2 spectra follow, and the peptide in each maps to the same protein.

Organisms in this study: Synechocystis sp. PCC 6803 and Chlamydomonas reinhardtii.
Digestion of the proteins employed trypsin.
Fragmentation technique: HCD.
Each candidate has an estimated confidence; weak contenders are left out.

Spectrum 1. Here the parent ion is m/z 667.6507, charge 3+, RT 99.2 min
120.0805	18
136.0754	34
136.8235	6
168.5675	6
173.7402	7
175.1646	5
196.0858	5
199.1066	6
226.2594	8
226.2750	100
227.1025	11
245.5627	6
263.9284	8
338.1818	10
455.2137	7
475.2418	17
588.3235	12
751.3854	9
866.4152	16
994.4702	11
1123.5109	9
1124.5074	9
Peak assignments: {"immonium Y": 136.08, "immonium F": 120.08, "y3": 475.24, "y6": 866.42, "y4": 588.32, "y7": 994.47, "internal PE": 227.10, "y2": 338.18, "y8 13C": 1124.51, "y8": 1123.51, "y5": 751.39, "internal PELD": 455.21, "internal PE-CO": 199.11}
Potential peptides:
1. YPELDLFEQDYLHYR [near certain]

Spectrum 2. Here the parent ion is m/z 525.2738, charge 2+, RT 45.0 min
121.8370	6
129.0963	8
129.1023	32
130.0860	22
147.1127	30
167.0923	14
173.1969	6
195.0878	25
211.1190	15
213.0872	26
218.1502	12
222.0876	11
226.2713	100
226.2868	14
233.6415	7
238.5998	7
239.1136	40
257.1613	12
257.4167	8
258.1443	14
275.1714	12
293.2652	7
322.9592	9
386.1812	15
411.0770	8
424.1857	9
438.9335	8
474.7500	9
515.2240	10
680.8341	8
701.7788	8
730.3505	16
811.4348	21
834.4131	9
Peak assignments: {"b2": 239.11, "y1-H2O": 129.10, "y1": 147.11, "y1-NH3": 130.09, "y6": 811.43, "b3": 386.18, "a2": 211.12, "y2-NH3": 258.14, "y2-H2O": 257.16, "y2": 275.17, "b4": 515.22, "internal FEF": 424.19, "y7²⁺": 474.75}
Potential peptides:
1. THFEFIQK [near certain]

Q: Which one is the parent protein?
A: Glucose-6-phosphate 1-epimerase (CHLRE_05g234651v5, A0A2K3DSM7, Chlamydomonas reinhardtii).

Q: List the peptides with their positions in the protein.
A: YPELDLFEQDYLHYR (502-516), THFEFIQK (540-547).

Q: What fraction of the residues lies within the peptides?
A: 23 of 648 residues covered (4%).